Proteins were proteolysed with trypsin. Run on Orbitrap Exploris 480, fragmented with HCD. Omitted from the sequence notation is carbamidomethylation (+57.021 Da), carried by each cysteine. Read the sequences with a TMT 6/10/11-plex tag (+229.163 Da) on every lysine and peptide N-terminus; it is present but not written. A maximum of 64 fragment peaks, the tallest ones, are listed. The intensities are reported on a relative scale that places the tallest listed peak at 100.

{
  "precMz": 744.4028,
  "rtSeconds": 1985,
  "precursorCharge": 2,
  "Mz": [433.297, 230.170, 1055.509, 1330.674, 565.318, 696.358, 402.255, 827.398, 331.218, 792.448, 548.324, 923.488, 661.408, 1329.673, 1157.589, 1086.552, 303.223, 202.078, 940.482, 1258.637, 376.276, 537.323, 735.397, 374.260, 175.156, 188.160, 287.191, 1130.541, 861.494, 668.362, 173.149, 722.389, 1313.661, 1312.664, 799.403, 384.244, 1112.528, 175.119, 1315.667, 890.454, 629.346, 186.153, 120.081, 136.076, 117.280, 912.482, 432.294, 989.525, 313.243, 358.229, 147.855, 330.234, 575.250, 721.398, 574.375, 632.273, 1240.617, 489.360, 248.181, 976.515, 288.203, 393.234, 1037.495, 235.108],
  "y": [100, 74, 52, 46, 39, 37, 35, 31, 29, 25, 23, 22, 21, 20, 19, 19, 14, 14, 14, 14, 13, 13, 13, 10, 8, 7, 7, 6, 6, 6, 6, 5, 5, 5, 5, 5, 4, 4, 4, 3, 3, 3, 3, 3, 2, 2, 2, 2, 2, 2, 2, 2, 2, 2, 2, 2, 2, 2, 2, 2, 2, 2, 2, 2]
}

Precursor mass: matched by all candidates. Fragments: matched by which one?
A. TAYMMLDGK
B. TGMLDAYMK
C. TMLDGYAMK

The peptide is TAYMMLDGK (A).

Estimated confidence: almost certain, 99%
Ion assignments: y2+ = 433.297; tag ion = 230.170; b7+ = 1055.509; b3+ = 565.318; b4+ = 696.358; b2+ = 402.255; b5+ = 827.398; b1+ = 331.218; y5+ = 792.448; y3+ = 548.324; y6+ = 923.488; y4+ = 661.408; y8+ = 1157.589; y7+ = 1086.552; a1+ = 303.223; b6+ = 940.482; y1+ = 376.276; a3+ = 537.323; prec-H2O++ = 735.397; a2+ = 374.260; a4+ = 668.362; a5+ = 799.403; b2-H2O+ = 384.244; b8+ = 1112.528; immonium Y = 136.076; a6+ = 912.482; b7-H2O+ = 1037.495; int AY = 235.108